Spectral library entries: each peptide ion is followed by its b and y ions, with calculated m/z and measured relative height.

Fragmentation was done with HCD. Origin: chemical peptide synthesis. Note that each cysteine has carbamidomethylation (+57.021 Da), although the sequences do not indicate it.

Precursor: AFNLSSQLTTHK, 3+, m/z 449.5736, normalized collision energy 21
<pre>
901.474 (16) "y8"
814.442 (6) "y7"
727.410 (2) "y6"
638.338 (17) "y11 2+"
599.351 (7) "y5"
564.804 (100) "y10 2+"
507.783 (21) "y9 2+"
486.267 (8) "y4"
451.241 (20) "y8 2+"
446.240 (2) "b4"
407.725 (3) "y7 2+"
385.219 (3) "y3"
333.156 (6) "b3"
284.172 (2) "y2"
219.113 (22) "b2"
147.113 (2) "y1"
</pre>

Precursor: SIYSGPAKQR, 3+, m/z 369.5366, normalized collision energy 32
<pre>
743.416 (100) "y7"
656.384 (85) "y6"
599.362 (49) "y5"
502.310 (59) "y4"
453.743 (27) "y8 2+"
431.272 (36) "y3"
372.212 (69) "y7 2+"
328.696 (60) "y6 2+"
303.178 (25) "y2"
300.185 (58) "y5 2+"
201.123 (13) "b2"
175.119 (39) "y1"
</pre>

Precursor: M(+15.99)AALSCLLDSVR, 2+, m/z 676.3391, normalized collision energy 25
<pre>
1204.635 (6) "y11"
1133.598 (44) "y10"
1062.561 (67) "y9"
991.459 (4) "b9"
949.477 (100) "y8"
876.432 (5) "b8"
862.445 (32) "y7"
763.348 (5) "b7"
702.414 (12) "y6"
650.264 (3) "b6"
589.330 (17) "y5"
567.303 (4) "y10 2+"
531.784 (2) "y9 2+"
490.233 (8) "b5"
476.246 (21) "y4"
475.242 (2) "y8 2+"
403.201 (25) "b4"
361.219 (13) "y3"
290.117 (65) "b3"
274.187 (3) "y2"
219.080 (70) "b2"
175.119 (7) "y1"
</pre>

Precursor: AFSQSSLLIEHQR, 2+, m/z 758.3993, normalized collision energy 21
<pre>
1297.686 (11) "y11"
1213.621 (19) "b11"
1210.654 (8) "y10"
1082.595 (41) "y9"
995.563 (22) "y8"
947.520 (10) "b9"
908.531 (17) "y7"
834.436 (16) "b8"
795.447 (40) "y6"
682.363 (53) "y5"
649.347 (100) "y11 2+"
605.831 (16) "y10 2+"
569.279 (54) "y4"
521.235 (8) "b5"
440.236 (27) "y3"
303.178 (25) "y2"
219.113 (16) "b2"
175.119 (8) "y1"
</pre>

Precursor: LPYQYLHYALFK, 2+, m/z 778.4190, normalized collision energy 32
<pre>
1442.747 (6) "y11"
1409.725 (5) "b11"
1345.694 (39) "y10"
1262.657 (14) "b10"
1182.631 (30) "y9"
1149.573 (37) "b9"
1078.536 (10) "b8"
1054.572 (53) "y8"
915.472 (15) "b7"
891.509 (32) "y7"
778.425 (100) "y6"
721.877 (82) "y11 2+"
673.351 (20) "y10 2+"
665.329 (17) "b5"
641.366 (30) "y5"
631.832 (7) "b10 2+"
591.819 (8) "y9 2+"
575.290 (49) "b9 2+"
539.771 (21) "b8 2+"
527.790 (2) "y8 2+"
502.266 (16) "b4"
478.302 (23) "y4"
458.240 (17) "b7 2+"
407.265 (18) "y3"
374.207 (11) "b3"
294.181 (58) "y2"
211.144 (39) "b2"
147.113 (34) "y1"
</pre>

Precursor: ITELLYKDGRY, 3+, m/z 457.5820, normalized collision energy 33
<pre>
1156.600 (2) "y9"
1027.557 (18) "y8"
914.473 (47) "y7"
801.389 (96) "y6"
638.326 (74) "y5"
629.327 (100) "y10 2+"
578.803 (26) "y9 2+"
514.282 (44) "y8 2+"
510.231 (90) "y4"
488.771 (3) "b8 2+"
457.740 (24) "y7 2+"
457.266 (17) "b4"
401.198 (17) "y6 2+"
395.204 (62) "y3"
344.182 (66) "b3"
319.666 (9) "y5 2+"
215.139 (34) "b2"
182.081 (11) "y1"
</pre>

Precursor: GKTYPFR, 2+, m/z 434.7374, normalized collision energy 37
<pre>
683.351 (82) "y5"
582.303 (43) "y4"
419.240 (72) "y3"
322.187 (58) "y2"
186.124 (36) "b2"
175.119 (100) "y1"
</pre>

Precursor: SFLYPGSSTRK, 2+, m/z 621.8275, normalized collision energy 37
<pre>
1008.547 (8) "y9"
895.463 (21) "y8"
732.400 (100) "y7"
635.347 (14) "y6"
578.326 (3) "y5"
491.294 (2) "y4"
448.235 (4) "y8 2+"
366.704 (21) "y7 2+"
348.192 (24) "b3"
235.108 (67) "b2"
147.113 (1) "y1"
</pre>

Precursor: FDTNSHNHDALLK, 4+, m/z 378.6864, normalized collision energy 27
<pre>
947.506 (4) "y8"
810.447 (30) "y7"
696.404 (16) "y6"
626.771 (4) "b11 2+"
625.318 (13) "y11 2+"
574.794 (100) "y10 2+"
570.229 (24) "b10 2+"
559.345 (35) "y5"
534.710 (21) "b9 2+"
517.773 (67) "y9 2+"
477.197 (3) "b8 2+"
474.257 (59) "y8 2+"
455.557 (25) "y12 3+"
444.318 (45) "y4"
417.214 (26) "y11 3+"
405.727 (19) "y7 2+"
383.532 (9) "y10 3+"
373.281 (21) "y3"
356.809 (15) "b9 3+"
348.706 (9) "y6 2+"
345.517 (5) "y9 3+"
263.103 (24) "b2"
260.197 (62) "y2"
147.113 (99) "y1"
</pre>

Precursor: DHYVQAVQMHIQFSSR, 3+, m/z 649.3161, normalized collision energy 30
<pre>
1431.716 (2) "y12"
1303.658 (10) "y11"
1232.620 (10) "y10"
1133.552 (25) "y9"
1072.488 (8) "b9"
1005.493 (20) "y8"
941.448 (10) "b8"
874.453 (30) "y7"
847.428 (55) "y14 2+"
813.389 (10) "b7"
765.896 (50) "y13 2+"
737.394 (38) "y6"
716.362 (30) "y12 2+"
714.321 (38) "b6"
661.819 (2) "b11 2+"
652.332 (22) "y11 2+"
624.310 (35) "y5"
616.814 (20) "y10 2+"
605.277 (15) "b10 2+"
515.225 (10) "b4"
496.251 (12) "y4"
437.730 (12) "y7 2+"
416.156 (50) "b3"
407.198 (2) "b7 2+"
349.183 (10) "y3"
253.093 (100) "b2"
175.119 (12) "y1"
</pre>

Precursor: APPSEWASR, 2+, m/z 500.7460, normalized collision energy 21
<pre>
832.395 (100) "y7"
735.342 (5) "y6"
648.310 (2) "y5"
519.267 (4) "y4"
482.225 (2) "b5"
465.227 (60) "y8 2+"
416.701 (20) "y7 2+"
333.188 (1) "y3"
266.150 (2) "b3"
169.097 (42) "b2"
</pre>